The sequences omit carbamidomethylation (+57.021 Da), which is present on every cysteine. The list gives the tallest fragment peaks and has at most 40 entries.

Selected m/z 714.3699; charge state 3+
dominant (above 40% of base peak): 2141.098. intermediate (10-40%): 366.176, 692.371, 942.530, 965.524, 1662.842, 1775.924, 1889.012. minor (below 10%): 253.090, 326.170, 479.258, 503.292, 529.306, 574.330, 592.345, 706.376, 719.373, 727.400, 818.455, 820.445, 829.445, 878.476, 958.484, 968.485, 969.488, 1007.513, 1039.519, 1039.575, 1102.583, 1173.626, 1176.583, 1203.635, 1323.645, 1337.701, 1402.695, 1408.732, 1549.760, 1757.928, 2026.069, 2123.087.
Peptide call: DHILLFNDAHFLMASLGAR (prob. 99%)
Molecular formula: C97H149N27O26S
Theoretical neutral mass: 2140.0888 Da
Intensity explained: 75%
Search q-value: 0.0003
Protein match: Tetratricopeptide repeat protein 38 (Ttc38, A3KMP2)
Residues: 322-340
Measured neutral mass: 2140.088 Da
Residues whose order the peaks leave open: N7-D8, L12-M13, S15-R19
Labelled peaks: 253.090 [b2], 366.176 [b3], 479.258 [b4], 503.292 [y5], 574.330 [y6], 592.345 [b5], 818.455 [y8], 965.524 [y9], 968.485 [b8], 1039.519 [b9], 1102.583 [y10], 1173.626 [y11], 1176.583 [b10], 1323.645 [b11], 1402.695 [y13], 1549.760 [y14], 1662.842 [y15], 1757.928 [y16-H2O], 1775.924 [y16], 1889.012 [y17], 2026.069 [y18], 2141.098 [p]

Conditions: The sample material stems from Mus musculus. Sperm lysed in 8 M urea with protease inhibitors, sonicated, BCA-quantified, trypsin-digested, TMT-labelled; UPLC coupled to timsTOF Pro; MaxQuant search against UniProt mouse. Experimental condition: material: sperm from caudal epididymis; time: 8 weeks old; multiplexed genotypes: Tmem232 knockout and wild type. The proteins had been digested by trypsin. Spectra from timsTOF Pro. The software merged each recognised isotope cluster into one peak at charge 1.